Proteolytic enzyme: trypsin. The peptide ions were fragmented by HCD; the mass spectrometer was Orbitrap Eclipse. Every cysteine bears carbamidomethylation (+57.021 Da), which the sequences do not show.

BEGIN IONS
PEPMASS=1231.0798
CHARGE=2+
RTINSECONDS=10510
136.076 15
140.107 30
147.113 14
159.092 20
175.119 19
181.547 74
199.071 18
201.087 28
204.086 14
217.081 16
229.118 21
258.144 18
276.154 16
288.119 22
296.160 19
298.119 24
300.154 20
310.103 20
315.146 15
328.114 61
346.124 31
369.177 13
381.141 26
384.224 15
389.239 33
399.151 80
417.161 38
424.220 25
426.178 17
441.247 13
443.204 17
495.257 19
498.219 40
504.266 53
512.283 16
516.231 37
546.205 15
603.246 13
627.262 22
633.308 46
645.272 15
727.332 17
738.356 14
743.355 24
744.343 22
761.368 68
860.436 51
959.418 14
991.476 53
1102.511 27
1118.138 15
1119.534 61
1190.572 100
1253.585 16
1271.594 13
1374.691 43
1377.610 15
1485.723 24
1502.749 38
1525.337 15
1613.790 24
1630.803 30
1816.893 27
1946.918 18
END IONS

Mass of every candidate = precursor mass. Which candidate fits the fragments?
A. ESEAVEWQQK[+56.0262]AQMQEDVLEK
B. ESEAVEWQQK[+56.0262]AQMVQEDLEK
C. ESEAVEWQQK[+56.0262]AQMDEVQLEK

Answer: B
In terms of matched b and y ions, the counts are 18 for A, 21 for B and 18 for C.

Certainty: fairly confident
Assigned peaks:
ion	m/z
y1	147.113
imm W	159.092
b2-H2O	199.071
internal EA	201.087
b2	217.081
internal VE	229.118
y2-H2O	258.144
y2	276.154
internal SEA	288.119
internal EAV	300.154
internal WQ	315.146
b3-H2O	328.114
b3	346.124
internal QK[+56.0262]A	384.224
y3	389.239
b4-H2O	399.151
b4	417.161
internal QQK[+56.0262]	441.247
internal WQQ	443.204
b5-H2O	498.219
y4	504.266
internal QQK[+56.0262]A	512.283
b5	516.231
b6-H2O	627.262
y5	633.308
b6	645.272
b12-NH3²⁺	727.332
y6-H2O	743.355
y6-NH3	744.343
y6	761.368
y7	860.436
b8	959.418
y8	991.476
y9-NH3	1102.511
y9	1119.534
y10	1190.572
b10-H2O	1253.585
b10	1271.594
y11	1374.691
y12-NH3	1485.723
y12	1502.749
y13-NH3	1613.790
y13	1630.803
y14	1816.893